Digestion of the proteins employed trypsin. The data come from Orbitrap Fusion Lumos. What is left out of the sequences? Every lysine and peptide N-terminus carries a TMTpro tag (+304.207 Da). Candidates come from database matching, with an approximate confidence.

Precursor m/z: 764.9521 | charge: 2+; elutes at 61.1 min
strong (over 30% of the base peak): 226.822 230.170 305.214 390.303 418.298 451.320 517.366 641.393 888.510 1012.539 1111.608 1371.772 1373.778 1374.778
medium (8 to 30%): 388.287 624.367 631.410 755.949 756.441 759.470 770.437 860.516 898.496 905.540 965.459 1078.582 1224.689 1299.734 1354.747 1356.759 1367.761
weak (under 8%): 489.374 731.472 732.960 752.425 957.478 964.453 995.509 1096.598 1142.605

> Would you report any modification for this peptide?
Yes, list oxidation to kynurenine on W6.

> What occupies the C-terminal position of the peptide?
The residue is lysine (K).

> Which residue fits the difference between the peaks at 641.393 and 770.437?
The distance between the peaks is 129.044, which fits the residue mass of glutamate (E), 129.043.

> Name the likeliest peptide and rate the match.
LVNQEW[Trp->Kynurenin]K
Reliability: 0.90

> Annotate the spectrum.
* 451.320 = y1
* 641.393 = y2
* 770.437 = y3
* 898.496 = y4
* 1012.539 = y5
* 1111.608 = y6
* 418.298 = b1
* 517.366 = b2
* 631.410 = b3
* 759.470 = b4
* 888.510 = b5
* 1078.582 = b6
* 624.367 = y2-NH3
* 752.425 = y3-H2O
* 995.509 = y5-NH3
* 390.303 = a1
* 489.374 = a2
* 731.472 = a4
* 860.516 = a5
* 755.949 = parent-H2O(2+)
* 756.441 = parent-NH3(2+)
* 305.214 = whole tag